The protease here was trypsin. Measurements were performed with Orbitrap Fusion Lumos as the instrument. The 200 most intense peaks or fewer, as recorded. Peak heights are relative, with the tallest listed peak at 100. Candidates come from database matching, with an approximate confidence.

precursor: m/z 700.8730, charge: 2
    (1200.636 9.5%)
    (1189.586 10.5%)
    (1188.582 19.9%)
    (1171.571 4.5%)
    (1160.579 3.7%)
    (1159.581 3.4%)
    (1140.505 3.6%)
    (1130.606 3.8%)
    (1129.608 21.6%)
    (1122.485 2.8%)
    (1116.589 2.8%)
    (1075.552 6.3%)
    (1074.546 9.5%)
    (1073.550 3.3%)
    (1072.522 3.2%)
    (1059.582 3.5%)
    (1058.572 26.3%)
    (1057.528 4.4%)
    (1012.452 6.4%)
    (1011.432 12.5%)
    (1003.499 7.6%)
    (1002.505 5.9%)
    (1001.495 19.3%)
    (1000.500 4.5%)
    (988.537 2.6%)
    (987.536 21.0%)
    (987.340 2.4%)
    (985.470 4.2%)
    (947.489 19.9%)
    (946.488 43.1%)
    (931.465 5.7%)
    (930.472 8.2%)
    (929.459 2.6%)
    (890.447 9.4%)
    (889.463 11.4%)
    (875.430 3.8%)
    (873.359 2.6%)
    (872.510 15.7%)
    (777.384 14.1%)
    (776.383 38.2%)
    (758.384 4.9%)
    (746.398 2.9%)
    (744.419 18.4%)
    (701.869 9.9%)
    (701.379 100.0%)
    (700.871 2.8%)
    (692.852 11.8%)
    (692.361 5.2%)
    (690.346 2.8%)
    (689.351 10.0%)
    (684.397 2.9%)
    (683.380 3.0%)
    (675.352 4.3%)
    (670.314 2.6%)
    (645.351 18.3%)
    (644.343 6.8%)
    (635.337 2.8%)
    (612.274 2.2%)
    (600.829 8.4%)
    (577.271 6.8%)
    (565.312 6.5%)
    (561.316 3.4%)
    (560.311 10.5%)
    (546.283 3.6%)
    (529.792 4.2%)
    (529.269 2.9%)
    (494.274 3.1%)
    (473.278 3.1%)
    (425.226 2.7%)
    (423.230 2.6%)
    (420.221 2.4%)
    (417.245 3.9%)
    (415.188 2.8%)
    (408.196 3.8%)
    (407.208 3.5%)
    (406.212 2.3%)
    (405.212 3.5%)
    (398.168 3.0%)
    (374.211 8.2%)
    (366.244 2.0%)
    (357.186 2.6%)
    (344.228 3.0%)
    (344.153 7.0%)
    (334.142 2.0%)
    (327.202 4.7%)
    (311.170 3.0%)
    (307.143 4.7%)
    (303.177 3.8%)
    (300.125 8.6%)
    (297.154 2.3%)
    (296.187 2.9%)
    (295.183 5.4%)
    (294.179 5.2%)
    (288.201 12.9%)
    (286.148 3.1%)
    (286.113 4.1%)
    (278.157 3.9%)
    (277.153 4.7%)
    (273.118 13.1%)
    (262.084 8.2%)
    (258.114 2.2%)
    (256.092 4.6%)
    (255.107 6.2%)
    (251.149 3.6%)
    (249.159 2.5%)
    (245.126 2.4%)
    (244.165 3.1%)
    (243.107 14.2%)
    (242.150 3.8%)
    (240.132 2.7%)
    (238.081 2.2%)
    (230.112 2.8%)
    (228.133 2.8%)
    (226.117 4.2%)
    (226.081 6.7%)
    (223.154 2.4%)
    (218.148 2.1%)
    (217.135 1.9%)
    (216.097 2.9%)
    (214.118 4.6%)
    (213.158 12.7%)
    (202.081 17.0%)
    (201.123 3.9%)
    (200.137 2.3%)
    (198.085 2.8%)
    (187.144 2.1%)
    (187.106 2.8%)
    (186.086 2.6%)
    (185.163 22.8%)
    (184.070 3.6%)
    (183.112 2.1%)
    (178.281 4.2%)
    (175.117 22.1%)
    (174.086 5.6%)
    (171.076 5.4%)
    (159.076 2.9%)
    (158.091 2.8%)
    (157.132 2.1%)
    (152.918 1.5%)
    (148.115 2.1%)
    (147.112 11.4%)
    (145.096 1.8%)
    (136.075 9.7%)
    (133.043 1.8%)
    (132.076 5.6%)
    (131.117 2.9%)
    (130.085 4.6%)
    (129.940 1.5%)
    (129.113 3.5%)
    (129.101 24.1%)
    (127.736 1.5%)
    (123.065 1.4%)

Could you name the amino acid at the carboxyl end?
Arginine, i.e. R.

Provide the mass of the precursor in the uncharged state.
Mass (neutral) 1399.731 Da, computed as (m/z − 1.00728) × 2.

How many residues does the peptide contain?
13 amino acid residues.

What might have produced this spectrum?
{"LVNQGLSESVAQR": 0.90}

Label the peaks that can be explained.
175.117 = y1 +R | 303.177 = y2 +Q | 374.211 = y3 +A | 473.278 = y4 +V | 560.311 = y5 +S | 689.351 = y6 +E | 776.383 = y7 +S | 889.463 = y8 +L | 946.488 = y9 +G | 1074.546 = y10 +Q | 1188.582 = y11 +N | 213.158 = b2 +LV | 327.202 = b3 +N | 158.091 = y1-NH3 | 286.148 = y2-NH3 | 357.186 = y3-NH3 | 929.459 = y9-NH3 | 1057.528 = y10-NH3 | 529.269 = y10-NH3++ | 1171.571 = y11-NH3 | 185.163 = a2 | 692.361 = precursor-NH3++ | 700.871 = precursor++ | 300.125 = internal-NQG | 129.113 = immonium R | 561.316 = y5 isotope | 777.384 = y7 isotope | 947.489 = y9 isotope | 1075.552 = y10 isotope | 1189.586 = y11 isotope